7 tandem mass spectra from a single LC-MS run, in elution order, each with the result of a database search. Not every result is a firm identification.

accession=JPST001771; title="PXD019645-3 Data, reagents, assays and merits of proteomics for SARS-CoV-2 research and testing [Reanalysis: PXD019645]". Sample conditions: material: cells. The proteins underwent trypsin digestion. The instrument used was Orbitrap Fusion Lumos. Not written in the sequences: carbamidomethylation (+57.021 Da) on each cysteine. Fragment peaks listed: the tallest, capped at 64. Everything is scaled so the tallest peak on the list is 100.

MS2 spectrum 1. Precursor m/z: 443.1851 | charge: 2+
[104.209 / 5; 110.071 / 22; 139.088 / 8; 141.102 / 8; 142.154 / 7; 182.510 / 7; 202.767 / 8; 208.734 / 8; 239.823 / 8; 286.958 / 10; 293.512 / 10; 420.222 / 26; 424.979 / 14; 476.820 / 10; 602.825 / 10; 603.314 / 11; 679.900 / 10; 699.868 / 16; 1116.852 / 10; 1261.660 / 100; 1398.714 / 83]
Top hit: unidentified

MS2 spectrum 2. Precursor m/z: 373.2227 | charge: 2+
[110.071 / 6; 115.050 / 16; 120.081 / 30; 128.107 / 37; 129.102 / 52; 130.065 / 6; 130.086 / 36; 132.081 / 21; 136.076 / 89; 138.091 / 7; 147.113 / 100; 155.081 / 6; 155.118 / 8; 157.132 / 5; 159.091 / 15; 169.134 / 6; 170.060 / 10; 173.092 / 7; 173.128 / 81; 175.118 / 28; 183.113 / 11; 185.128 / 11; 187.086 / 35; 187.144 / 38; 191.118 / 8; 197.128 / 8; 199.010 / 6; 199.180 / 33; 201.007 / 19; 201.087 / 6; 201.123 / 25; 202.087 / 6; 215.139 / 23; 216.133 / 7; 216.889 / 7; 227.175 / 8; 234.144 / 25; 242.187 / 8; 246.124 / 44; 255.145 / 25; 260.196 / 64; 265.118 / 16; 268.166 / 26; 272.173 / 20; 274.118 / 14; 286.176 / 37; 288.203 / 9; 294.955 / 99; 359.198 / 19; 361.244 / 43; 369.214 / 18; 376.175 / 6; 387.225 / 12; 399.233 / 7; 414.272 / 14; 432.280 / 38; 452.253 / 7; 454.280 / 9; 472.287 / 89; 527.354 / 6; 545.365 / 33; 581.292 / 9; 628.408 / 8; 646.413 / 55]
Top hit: unidentified

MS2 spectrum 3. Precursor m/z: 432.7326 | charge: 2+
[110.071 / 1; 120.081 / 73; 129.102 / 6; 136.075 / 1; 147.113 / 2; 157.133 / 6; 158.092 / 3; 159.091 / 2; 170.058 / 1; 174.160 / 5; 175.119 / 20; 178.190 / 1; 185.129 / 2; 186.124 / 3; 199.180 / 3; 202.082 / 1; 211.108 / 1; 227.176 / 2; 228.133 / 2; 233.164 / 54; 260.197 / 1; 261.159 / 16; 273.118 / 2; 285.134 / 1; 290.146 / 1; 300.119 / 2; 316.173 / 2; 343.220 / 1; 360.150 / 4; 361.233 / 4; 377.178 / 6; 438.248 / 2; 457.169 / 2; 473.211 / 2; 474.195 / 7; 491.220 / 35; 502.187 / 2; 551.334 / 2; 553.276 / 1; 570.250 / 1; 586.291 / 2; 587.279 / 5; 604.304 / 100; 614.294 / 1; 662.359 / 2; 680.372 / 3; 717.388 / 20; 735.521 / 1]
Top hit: FLLNSDR
P(correct): 95%
Calculated mass: 863.4501 Da
Residues the ladder does not order: none
Fragment ions: {"imm. F": 120.081, "y_1-17": 158.092, "y_1": 175.119, "internal LL-28": 199.180, "internal NS": 202.082, "internal LL": 227.176, "internal LN": 228.133, "a_2": 233.164, "b_2": 261.159, "y_2-17": 273.118, "y_2": 290.146, "y_3-17": 360.150, "y_3": 377.178, "y_4-18": 473.211, "y_4-17": 474.195, "y_4": 491.220, "y_5-18": 586.291, "y_5-17": 587.279, "y_5": 604.304, "y_6": 717.388}

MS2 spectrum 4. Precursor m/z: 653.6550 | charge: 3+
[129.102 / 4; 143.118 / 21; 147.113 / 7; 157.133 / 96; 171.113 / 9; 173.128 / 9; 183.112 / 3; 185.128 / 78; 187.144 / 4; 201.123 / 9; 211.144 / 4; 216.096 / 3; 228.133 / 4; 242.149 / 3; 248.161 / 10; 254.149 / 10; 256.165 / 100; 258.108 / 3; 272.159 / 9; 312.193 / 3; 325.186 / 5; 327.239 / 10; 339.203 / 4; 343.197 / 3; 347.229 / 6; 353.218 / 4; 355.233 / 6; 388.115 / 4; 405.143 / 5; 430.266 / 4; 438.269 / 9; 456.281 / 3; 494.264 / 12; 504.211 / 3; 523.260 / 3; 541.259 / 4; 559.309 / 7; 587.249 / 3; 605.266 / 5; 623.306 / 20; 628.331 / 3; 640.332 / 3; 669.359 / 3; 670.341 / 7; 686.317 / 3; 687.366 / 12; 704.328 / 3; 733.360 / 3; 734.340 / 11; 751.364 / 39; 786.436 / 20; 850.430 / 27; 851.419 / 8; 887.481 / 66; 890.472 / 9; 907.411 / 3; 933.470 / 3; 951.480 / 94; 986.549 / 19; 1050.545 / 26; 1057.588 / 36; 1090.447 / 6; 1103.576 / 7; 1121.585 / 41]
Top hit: unassigned

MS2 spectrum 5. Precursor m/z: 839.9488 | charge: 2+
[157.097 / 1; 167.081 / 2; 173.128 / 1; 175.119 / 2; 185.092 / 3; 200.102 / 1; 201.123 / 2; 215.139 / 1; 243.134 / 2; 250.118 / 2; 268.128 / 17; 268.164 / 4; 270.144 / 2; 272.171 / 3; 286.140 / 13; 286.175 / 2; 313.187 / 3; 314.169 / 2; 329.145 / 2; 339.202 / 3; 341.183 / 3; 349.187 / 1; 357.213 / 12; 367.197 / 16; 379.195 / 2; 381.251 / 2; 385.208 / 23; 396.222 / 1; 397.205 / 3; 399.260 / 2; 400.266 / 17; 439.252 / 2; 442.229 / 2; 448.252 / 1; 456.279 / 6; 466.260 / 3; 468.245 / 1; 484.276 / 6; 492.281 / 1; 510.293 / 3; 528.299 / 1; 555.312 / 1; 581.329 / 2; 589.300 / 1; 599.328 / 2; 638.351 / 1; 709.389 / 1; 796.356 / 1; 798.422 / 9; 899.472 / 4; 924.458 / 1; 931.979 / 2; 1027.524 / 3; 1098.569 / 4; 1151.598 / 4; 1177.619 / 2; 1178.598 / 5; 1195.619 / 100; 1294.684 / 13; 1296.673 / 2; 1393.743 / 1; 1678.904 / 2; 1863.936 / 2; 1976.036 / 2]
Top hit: not identified

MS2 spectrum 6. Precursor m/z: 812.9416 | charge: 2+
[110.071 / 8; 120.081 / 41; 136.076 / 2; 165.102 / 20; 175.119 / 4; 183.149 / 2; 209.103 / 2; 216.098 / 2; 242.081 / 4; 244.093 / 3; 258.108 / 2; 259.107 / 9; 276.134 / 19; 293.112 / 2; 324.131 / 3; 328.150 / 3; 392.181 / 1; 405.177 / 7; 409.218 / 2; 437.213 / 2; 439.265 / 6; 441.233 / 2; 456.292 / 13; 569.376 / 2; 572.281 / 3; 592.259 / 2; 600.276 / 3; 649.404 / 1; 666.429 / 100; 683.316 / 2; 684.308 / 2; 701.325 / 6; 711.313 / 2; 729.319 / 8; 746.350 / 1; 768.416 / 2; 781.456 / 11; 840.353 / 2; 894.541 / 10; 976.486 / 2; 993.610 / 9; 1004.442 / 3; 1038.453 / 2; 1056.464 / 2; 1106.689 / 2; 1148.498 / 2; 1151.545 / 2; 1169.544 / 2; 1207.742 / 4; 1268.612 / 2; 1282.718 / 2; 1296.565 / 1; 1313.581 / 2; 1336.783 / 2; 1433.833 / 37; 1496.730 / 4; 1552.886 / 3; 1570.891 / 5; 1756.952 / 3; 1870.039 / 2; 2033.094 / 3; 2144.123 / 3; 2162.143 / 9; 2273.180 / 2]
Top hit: no peptide assigned
Several fragments fit a peptide of similar m/z: FQEYIDAHPETIVLDPLPAIR [z=3] - y_1 175.119, b_2 276.134, b_3 405.177, y_4 456.292, y_5 569.376, y_6 666.429, y_7 781.456, y_8 894.541, y_9 993.610, b_8 1004.442, y_10 1106.689, y_11 1207.742, y_12 1336.783, y_13 1433.833, y_14 1570.891, y_16 1756.952, y_17 1870.039, y_18 2033.094, y_19 2162.143

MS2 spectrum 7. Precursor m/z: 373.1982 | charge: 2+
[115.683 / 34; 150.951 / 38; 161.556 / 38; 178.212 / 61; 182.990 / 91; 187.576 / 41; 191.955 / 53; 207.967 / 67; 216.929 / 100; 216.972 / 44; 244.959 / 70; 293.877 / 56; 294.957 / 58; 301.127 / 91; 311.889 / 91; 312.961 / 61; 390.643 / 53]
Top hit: unknown